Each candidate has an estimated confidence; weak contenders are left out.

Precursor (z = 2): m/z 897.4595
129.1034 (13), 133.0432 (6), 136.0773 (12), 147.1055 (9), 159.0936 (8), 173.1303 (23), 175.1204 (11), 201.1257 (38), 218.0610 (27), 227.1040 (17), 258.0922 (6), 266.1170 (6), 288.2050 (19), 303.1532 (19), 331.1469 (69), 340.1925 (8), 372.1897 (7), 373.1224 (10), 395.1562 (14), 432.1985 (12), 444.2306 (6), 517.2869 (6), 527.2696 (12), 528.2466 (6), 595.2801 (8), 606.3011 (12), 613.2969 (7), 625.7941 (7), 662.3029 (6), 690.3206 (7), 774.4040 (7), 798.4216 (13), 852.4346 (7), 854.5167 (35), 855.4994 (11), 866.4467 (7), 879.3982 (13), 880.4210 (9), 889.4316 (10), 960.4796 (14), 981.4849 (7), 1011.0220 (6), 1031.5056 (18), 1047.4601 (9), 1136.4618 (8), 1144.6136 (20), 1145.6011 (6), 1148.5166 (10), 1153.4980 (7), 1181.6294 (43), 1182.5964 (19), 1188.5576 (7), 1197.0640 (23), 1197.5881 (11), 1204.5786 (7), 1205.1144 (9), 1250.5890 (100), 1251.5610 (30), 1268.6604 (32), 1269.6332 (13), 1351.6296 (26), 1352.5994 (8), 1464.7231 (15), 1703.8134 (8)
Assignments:
175.1204 → y1
288.2050 → y2
854.5167 → y8
1181.6294 → y11
1268.6604 → y12
266.1170 → b3-H2O
395.1562 → b4-H2O
595.2801 → b6-H2O
Top hit: EGPELSPDDPAGLLDLR
Certainty: high
PTMs: none
Explained intensity: 17%
Bond coverage: 5 of 16
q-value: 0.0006
Taxon: Homo sapiens
Measured neutral mass: 1792.904 Da
Order taken from the database: E1-L5, P7-D9, P10-D15
Likely co-fragmented peptide: C(+57.02)GILTPGDDFLC(+57.02)LEGK [z=2] - b2 218.0610, b3 331.1469, b4 444.2306, y5 606.3011, y7 866.4467, y8 981.4849, y11 1250.5890, y12 1351.6296, y13 1464.7231

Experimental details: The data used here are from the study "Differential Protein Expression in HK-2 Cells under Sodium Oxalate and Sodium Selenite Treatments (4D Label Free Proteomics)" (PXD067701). The sample material stems from Homo sapiens. Experimental condition: strain: HK-2; material: cells. Protease used: trypsin. Mass spectrometer Q Exactive, fragmentation HCD.